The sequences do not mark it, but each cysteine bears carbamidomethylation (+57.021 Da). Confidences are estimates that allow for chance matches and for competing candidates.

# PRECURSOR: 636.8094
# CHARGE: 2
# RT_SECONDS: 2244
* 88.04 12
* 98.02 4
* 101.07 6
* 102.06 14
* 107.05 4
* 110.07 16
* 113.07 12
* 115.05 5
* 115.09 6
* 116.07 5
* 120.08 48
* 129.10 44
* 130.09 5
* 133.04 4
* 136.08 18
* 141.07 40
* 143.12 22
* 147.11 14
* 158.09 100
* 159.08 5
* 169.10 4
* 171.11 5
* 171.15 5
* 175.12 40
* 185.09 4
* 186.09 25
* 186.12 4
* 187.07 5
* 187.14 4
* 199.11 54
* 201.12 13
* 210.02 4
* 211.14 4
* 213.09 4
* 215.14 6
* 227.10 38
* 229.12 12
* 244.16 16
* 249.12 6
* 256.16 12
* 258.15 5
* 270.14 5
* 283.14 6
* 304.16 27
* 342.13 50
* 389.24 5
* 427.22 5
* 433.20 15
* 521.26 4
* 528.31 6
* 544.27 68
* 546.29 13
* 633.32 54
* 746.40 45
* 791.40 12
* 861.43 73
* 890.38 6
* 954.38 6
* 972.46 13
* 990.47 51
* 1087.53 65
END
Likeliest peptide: NAPEDLSLEER (high)
PTMs: none
Precursor mass error: +3.8 ppm
Intensity explained: 67%
Bonds covered: 9 of 10
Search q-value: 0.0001
Protein match: 14-3-3 domain-containing protein (PANT1444_LOCUS8585, A0A7S0HLR5)
Protein positions: 24-34
Protein's organism: Phaeocystis antarctica
Measured neutral mass: 1271.604 Da
Residues whose order the peaks leave open: N1-A2
Fragment annotation:
mz,ion
175.12,y1
304.16,y2
433.20,y3
546.29,y4
633.32,y5
746.40,y6
861.43,y7
990.47,y8
1087.53,y9
544.27,y9 2+
186.09,b2
283.14,b3
972.46,y8-H2O
158.09,a2
169.10,AP internal
199.11,PE-CO internal
201.12,LS internal
227.10,PE internal
229.12,DL internal
342.13,PED internal
88.04,Imm-D
102.06,Imm-E

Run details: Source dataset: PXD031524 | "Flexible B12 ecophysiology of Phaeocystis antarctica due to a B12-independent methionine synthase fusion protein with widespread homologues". The analysed material came from Phaeocystis antarctica. The study examines how the Antarctic haptophyte Phaeocystis antarctica responds to a matrix of iron and vitamin B12 conditions, testing whether it requires B12. Cultures were analysed by label-free shotgun proteomics with proteogenomics, which detected a B12-independent methionine synthase fusion protein (MetE-fusion). The peptides come from proteins digested with trypsin. The mass spectrometer was Q Exactive.